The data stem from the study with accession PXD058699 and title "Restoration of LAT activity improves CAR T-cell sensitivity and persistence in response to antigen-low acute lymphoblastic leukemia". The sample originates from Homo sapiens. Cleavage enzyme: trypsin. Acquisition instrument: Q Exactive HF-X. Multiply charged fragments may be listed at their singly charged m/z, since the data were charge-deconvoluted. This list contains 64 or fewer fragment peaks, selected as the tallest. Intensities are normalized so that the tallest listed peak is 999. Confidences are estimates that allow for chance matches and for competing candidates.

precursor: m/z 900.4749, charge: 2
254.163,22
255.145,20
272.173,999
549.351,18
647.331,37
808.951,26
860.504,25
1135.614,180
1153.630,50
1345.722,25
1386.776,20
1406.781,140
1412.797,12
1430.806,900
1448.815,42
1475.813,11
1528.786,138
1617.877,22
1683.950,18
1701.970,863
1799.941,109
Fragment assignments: 272.173 y2, 1430.806 b14-H3PO4, 1135.614 y11-H2O, 1406.781 y13, 1528.786 b14, 1799.941 parent, 1153.630 y11, 647.331 b5, 254.163 y2-H2O, 255.145 y2-NH3, 549.351 b5-H3PO4, 1475.813 y14-H3PO4
Putative IDs:
- LLS[Phospho]PRPSLLTPTGDPR (confidence 0.90)
PTMs: phosphorylation on S3
Mass error: +0.6 ppm
Explained intensity: 71%
Bonds covered: 3 of 15
Protein match: Nuclear receptor corepressor 2 (NCOR2, Q9Y618)